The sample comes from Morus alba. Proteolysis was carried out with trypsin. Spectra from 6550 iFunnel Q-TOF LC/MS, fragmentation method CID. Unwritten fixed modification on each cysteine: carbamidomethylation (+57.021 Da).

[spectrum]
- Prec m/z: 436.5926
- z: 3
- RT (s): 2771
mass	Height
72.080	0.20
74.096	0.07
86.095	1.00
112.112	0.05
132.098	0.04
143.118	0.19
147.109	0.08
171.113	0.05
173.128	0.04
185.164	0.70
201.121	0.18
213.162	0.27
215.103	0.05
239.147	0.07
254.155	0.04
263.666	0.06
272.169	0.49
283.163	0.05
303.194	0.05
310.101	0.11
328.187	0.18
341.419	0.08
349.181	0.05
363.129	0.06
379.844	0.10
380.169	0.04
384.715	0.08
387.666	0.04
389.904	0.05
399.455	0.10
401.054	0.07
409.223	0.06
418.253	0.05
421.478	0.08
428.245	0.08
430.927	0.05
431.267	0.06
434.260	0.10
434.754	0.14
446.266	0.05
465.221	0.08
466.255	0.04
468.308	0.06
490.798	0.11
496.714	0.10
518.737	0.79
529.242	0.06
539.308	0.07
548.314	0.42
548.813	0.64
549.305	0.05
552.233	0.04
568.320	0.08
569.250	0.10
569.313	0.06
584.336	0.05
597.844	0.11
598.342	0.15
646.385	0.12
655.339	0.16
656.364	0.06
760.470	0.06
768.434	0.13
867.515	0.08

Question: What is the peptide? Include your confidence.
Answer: IVDIVLSHQGVK, 0.99

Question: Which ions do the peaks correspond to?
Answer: 86.10 imm L/I, 185.16 a2, 548.31 y10^2, 213.16 b2, 72.08 imm V, 328.19 b3, 655.34 y6, 598.34 y11^2 13C, 768.43 y7, 490.80 y9^2, 597.84 y11^2, 434.26 y8^2, 384.72 y7^2, 568.32 y5, 867.52 y8, 539.31 y10-H2O^2, 431.27 y4, 430.93 precursor-NH3^3, 215.10 internal-VD

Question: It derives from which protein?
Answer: Acetyl-CoA carboxylase 1 (L484_021539, W9RSS8, Morus notabilis), residues 907 to 918.

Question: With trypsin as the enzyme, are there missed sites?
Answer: No.

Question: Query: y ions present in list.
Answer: y4, y5, y6, y7, y8, y9, y10 and y11.

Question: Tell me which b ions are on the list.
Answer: b2 and b3.